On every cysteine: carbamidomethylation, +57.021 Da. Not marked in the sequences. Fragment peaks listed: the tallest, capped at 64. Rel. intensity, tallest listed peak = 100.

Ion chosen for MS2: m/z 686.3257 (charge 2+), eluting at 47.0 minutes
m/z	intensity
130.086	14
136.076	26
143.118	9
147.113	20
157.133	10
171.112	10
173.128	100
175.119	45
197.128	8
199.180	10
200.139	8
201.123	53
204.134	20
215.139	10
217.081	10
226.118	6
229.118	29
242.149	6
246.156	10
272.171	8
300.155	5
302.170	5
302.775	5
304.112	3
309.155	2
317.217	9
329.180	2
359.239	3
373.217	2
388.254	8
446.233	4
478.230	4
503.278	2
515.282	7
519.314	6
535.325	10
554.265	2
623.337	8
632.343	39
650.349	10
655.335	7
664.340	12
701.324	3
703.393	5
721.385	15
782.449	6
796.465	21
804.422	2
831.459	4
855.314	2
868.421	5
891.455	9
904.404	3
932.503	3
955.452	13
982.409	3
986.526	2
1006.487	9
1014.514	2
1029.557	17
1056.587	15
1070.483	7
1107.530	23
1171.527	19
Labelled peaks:
| m/z | ion |
|---|---|
| 130.086 | y1-NH3 |
| 143.118 | internal-LG-CO |
| 147.113 | y1 |
| 171.112 | internal-LG |
| 173.128 | a2 |
| 201.123 | b2 |
| 204.134 | y2 |
| 217.081 | internal-TD |
| 242.149 | internal-ALG |
| 302.170 | b3 |
| 304.112 | internal-TDS |
| 317.217 | y3 |
| 388.254 | y4 |
| 446.233 | y9-CH4SO 2+ |
| 478.230 | y9 2+ |
| 535.325 | y5 |
| 632.343 | y6-H2O |
| 650.349 | y6 |
| 721.385 | y7 |
| 804.422 | y8-CH4SO |
| 868.421 | y8 |
| 891.455 | y9-CH4SO |
| 955.452 | y9 |
| 1006.487 | y10-CH4SO |
| 1070.483 | y10 |
| 1107.530 | y11-CH4SO |
| 1171.527 | y11 |
ID: TVTDSM(+15.99)ADFALGK 0.99
Modified residues: oxidation on M6
Formula: C58H94N14O22S
Theoretical neutral mass: 1370.6388 Da
Intensity explained: 58%
Bonds covered: 11 of 12

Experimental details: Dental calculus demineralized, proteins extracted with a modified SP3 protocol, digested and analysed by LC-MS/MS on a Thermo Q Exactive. Sample details: organism: Homo sapiens (ancient); material: dental calculus; extract: demineralized, SP3 protein extraction. The proteins underwent trypsin digestion. The mass spectrometer was Q Exactive.